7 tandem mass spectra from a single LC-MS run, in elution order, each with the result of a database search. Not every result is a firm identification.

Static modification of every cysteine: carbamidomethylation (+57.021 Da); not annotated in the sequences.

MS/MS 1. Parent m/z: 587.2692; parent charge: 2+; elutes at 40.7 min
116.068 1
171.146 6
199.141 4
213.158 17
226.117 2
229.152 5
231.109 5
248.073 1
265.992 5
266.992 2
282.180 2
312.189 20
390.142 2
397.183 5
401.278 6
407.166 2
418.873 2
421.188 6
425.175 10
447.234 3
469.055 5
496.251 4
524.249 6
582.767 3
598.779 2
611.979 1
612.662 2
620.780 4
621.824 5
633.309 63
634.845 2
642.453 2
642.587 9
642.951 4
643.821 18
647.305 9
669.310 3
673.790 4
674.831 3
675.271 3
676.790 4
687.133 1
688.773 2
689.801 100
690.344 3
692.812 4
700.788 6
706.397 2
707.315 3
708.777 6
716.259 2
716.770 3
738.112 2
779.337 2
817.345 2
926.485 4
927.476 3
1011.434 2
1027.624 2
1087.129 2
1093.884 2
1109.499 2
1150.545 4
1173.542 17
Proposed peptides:
#1 SCGYVYATPR, 60%
#2 something else, 40%
Identified fragments: 1173.542 precursor, 926.485 y8, 706.397 y6, 248.073 b2

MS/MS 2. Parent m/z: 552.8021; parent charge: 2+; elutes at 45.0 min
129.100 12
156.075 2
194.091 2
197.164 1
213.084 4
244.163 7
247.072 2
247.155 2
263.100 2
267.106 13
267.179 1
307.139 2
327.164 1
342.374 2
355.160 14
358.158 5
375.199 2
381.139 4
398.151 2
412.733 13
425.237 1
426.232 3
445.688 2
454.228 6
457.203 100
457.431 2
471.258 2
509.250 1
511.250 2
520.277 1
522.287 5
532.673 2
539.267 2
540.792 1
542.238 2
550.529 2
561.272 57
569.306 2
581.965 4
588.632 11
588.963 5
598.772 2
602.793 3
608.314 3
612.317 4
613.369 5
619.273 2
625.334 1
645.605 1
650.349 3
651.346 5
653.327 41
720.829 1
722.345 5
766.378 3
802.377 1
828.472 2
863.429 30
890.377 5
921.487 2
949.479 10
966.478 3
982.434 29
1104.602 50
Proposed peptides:
#1 KIPDIYEAR, 90%
Error: -7.1 ppm; Source protein: 50S ribosomal protein L3 (CPM_1570, A0A1N5W1G5)
Identified fragments: 1104.602 precursor, 863.429 y7, 651.346 y5, 766.378 y6, 375.199 y3

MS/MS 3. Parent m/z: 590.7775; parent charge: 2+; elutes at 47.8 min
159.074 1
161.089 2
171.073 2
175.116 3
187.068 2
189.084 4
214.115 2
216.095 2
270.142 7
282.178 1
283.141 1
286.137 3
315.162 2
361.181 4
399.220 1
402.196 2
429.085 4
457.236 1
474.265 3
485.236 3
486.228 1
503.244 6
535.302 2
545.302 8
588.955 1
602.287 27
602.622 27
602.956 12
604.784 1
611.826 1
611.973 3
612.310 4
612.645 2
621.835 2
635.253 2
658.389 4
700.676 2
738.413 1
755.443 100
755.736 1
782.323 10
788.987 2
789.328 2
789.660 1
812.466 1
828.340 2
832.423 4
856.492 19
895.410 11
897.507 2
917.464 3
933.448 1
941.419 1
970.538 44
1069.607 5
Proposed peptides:
#1 DAVIFEDDEK, 90%
Error: +9.2 ppm; Source protein: Type III restriction-modification system subunit M (CSP5_1792, A0A1N5WEL5)
Identified fragments: 895.410 y7, 782.323 y6, 286.137 b3, 187.068 b2, 635.253 y5, 399.220 b4, 159.074 a2

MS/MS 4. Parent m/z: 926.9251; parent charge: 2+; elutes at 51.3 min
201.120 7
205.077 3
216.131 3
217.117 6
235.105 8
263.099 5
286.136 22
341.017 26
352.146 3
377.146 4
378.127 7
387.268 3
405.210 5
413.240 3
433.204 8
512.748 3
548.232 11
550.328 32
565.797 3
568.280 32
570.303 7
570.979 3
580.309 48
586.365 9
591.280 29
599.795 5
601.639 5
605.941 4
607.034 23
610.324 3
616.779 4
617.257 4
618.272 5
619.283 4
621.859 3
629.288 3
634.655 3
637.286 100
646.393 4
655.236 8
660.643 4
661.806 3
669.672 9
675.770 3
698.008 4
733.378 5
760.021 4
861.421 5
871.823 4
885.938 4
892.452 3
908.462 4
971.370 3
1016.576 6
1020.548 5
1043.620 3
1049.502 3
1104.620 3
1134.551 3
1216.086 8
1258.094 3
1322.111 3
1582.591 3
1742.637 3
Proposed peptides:
#1 DM(ox)GQTVAAGLCQEVETK, 60%
#2 something else, 40%
Identified fragments: 733.378 y6, 1134.551 y10

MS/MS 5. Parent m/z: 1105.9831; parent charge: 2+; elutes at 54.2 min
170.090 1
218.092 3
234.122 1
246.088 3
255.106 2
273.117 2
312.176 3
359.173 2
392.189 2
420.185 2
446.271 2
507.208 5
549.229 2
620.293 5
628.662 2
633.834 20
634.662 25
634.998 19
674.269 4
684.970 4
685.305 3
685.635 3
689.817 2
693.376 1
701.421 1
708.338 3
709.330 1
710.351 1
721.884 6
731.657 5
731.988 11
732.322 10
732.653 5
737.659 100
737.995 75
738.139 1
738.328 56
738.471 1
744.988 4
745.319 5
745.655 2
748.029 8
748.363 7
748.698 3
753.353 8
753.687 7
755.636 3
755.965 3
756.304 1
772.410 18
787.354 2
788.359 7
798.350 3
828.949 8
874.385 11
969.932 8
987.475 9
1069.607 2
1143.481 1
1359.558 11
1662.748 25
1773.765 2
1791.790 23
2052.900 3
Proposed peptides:
#1 GTNFESGDDSTIISLSCDHR, 99%
Error: -1.3 ppm
Identified fragments: 1662.748 y15, 1791.790 y16, 874.385 y7, 987.475 y8, 969.932 y17 2+, 788.359 y14 2+, 674.269 y5, 312.176 y2, 2052.900 y18, 420.185 b4, 549.229 b5, 255.106 b3-H2O, 787.354 y6, 273.117 b3, 1773.765 y16-H2O

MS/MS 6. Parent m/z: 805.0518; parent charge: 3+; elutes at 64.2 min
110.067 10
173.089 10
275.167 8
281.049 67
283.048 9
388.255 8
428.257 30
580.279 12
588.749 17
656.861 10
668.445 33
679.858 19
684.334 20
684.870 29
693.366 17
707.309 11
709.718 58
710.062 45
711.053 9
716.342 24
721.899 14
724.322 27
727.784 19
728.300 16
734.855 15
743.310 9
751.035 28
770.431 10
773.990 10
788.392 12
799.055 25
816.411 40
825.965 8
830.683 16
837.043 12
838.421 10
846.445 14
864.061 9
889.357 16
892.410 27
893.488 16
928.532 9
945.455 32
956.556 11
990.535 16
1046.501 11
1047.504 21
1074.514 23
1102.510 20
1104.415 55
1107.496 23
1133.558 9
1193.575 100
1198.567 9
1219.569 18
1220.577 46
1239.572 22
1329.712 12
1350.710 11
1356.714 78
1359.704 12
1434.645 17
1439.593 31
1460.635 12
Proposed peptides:
#1 INESDYGLTGGIFTEDPSEIQK, 90%
Error: +0.1 ppm; Source protein: L-glutamate gamma-semialdehyde dehydrogenase (CPM_1334, A0A1N5VFG4)
Identified fragments: 1193.575 y10, 1220.577 b12, 816.411 y7, 945.455 y8, 892.410 b8, 799.055 precursor-H2O 3+, 1107.496 b11, 1046.501 y9, 388.255 y3, 275.167 y2

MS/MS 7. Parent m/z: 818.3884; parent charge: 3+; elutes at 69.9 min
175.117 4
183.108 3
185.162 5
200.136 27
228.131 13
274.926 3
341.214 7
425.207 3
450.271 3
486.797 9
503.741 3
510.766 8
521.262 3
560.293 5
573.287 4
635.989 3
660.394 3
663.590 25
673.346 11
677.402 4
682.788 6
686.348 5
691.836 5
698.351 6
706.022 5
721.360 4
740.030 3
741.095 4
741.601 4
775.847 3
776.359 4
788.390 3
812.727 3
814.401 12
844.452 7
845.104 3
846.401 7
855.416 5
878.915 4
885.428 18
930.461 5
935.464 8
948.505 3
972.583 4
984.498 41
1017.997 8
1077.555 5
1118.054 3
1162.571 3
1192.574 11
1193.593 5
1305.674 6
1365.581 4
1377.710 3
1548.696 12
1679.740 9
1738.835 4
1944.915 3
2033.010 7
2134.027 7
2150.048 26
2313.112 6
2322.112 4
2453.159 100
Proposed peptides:
#1 MSTTYIEPGQHTFDELVEDIK, 90%
Error: -1.4 ppm; Source protein: U62 family protease subunit B (CPM_0476, A0A1N5T917)
Identified fragments: 2453.159 precursor, 814.401 y14 2+, 673.346 y11 2+, 935.464 y16 2+, 2033.010 y17, 2134.027 y18, 1738.835 y15-H2O, 2322.112 y20, 878.915 y15 2+, 1118.054 y19 2+, 812.727 precursor-NH3 3+

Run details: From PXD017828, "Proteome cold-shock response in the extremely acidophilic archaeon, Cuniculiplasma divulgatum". Organism(s): Cuniculiplasma divulgatum. The study asks how the acidophilic archaeon Cuniculiplasma divulgatum responds to a short cold shock. Triplicate exponential cultures grown at 37 °C were split; one half was placed at 0 °C for 3 h while the other half stayed at 37 °C, and intracellular proteomes were compared by label-free quantification. Cells bead-beaten in ammonium bicarbonate with protease inhibitors; RapiGest denaturation, DTT/iodoacetamide, overnight trypsin digestion; glycophosphorylase B standard spiked; nanoACQUITY UPLC with SYNAPT G2-Si label-free quantification. Sample conditions: strain: S5 (JCM 30642T); material: cells; medium: modified DSMZ medium 88. The peptides come from proteins digested with trypsin.